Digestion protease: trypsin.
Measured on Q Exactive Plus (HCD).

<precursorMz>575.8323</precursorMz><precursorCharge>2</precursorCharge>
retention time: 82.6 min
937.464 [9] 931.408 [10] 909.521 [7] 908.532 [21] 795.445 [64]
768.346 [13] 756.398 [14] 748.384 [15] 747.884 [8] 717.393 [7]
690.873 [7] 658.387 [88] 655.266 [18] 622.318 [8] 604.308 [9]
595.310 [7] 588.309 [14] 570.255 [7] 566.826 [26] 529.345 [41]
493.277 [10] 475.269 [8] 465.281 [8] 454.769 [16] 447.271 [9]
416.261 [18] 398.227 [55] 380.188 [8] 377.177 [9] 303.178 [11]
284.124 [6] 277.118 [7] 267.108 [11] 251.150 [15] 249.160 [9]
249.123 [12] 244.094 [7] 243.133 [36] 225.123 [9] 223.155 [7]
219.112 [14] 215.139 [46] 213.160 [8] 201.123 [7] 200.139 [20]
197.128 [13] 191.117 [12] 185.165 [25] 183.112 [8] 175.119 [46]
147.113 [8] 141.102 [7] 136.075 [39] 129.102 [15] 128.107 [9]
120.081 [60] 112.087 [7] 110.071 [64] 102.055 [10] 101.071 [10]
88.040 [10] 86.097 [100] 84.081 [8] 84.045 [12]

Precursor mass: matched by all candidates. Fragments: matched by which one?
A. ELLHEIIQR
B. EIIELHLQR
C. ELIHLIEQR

A
Series b and y, matched ions: 12 for A, 8 for B and 9 for C.

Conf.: 0.99
Fragment annotation: 175.119 (y1), 303.178 (y2), 416.261 (y3), 529.345 (y4), 658.387 (y5), 795.445 (y6), 398.227 (y6 2+), 908.532 (y7), 454.769 (y7 2+), 243.133 (b2), 493.277 (b4), 622.318 (b5), 225.123 (b2-H2O), 475.269 (b4-H2O), 604.308 (b5-H2O), 717.393 (b6-H2O), 102.055 (a1), 215.139 (a2), 465.281 (a4), 566.826 (precursor-H2O 2+), 223.155 (int LH-CO), 251.150 (int LH), 267.108 (int HE), 84.045 (immonium E-H2O), 86.097 (immonium L/I), 101.071 (immonium Q), 110.071 (immonium H), 112.087 (immonium R-NH3)